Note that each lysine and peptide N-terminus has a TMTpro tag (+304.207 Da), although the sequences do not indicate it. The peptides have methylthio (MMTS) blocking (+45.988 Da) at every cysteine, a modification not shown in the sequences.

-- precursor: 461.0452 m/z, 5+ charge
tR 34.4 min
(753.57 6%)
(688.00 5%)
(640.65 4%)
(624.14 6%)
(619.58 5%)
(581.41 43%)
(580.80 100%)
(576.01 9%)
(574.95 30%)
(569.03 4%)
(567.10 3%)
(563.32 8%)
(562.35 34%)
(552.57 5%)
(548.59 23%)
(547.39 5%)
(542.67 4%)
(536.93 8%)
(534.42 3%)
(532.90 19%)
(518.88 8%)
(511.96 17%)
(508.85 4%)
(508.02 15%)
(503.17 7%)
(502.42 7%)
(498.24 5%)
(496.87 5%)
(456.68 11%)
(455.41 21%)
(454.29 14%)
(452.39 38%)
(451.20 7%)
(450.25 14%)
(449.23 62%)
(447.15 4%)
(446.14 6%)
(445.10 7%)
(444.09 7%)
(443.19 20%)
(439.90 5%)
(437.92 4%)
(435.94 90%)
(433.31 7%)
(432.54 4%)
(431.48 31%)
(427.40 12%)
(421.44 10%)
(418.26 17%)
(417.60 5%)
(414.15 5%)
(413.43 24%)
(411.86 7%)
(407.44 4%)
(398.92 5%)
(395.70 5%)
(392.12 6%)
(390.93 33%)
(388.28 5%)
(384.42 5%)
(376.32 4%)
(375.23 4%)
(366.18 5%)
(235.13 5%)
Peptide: SGLPHMHSQLEHRPSQR (confidence 0.99)
PTMs: only the fixed ones
Calculated monoisotopic mass: 2300.1881 Da
Error: +0.7 ppm
From protein: Eukaryotic translation initiation factor 4E transporter (EIF4ENIF1, Q9NRA8)
Protein positions: 932-948
Taxon: Homo sapiens
Neutral mass: 2300.190 Da
Residues the ladder does not order: S1-G2, H5-H7, S8-Q9, L10-E11, H12-R17
Identified fragments:
| m/z | ion |
|---|---|
| 580.80 | y14+++ |
| 449.23 | b2+ |
| 562.35 | b3+ |
| 390.93 | y6++ |
| 413.43 | y10+++ |
| 548.59 | y13+++ |
| 455.41 | y7++ or b6-H2O++ |
| 532.90 | b7++ |
| 511.96 | y8++ |
| 508.02 | b11+++ |
| 450.25 | b2+ isotope |
| 427.40 | b9+++ |
| 563.32 | b3+ isotope |
| 534.42 | a3+ |

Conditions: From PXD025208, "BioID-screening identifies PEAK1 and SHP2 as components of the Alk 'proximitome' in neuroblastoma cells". This sample is of Homo sapiens origin. The sample: strain: neuroblastoma cell line expressing inducible ALK-BirA*; material: cells; extract: streptavidin pull-down of biotinylated proteins. Digestion protease: trypsin. Setup: Orbitrap Fusion Lumos, CID. Low-resolution MS/MS; allow 0.5 m/z on fragment masses.